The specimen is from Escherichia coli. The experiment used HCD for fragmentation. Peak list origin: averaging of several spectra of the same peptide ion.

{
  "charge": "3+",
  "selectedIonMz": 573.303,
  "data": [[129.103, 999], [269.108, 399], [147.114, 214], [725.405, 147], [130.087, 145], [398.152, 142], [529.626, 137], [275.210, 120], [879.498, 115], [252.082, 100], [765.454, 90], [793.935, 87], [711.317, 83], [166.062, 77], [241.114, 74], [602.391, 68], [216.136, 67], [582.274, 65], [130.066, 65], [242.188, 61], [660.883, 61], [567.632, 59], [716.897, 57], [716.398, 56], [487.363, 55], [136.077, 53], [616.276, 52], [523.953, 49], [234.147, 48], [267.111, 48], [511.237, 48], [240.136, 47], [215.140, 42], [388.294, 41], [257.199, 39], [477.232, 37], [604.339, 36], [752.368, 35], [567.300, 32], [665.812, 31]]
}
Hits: {"MHELAEKNYDVIKK": "99%"}
PTMs: none
Molecular formula: C76H124N20O23S
Calculated mass: 1716.8869 Da
Backbone bonds with an ion: 13 of 13
Protein: Threonine--tRNA ligase (thrS, P0A8M3)
Assignments:
y1 +K: 147.114
y2 +K: 275.210
y3 +I: 388.294
y4 +V: 487.363
y5 +D: 602.391
y6 +Y: 765.454
y7 +N: 879.498
y10++ +AEK: 604.339
y11++ +L: 660.883
y12++ +E: 725.405
y13++ +H: 793.935
y13+++: 529.626
b2 +MH: 269.108
b3 +E: 398.152
b4 +L: 511.237
b5 +A: 582.274
b6 +E: 711.317
b8++ +KN: 477.232
b10++ +YD: 616.276
b11++ +V: 665.812
y1-H2O: 129.103
y1-NH3: 130.087
y2-H2O: 257.199
y12-H2O++: 716.398
y12-NH3++: 716.897
a2: 241.114
prec-H2O+++: 567.300
prec-NH3+++: 567.632
internal IK: 242.188
internal HE: 267.111
Imm-Y: 136.077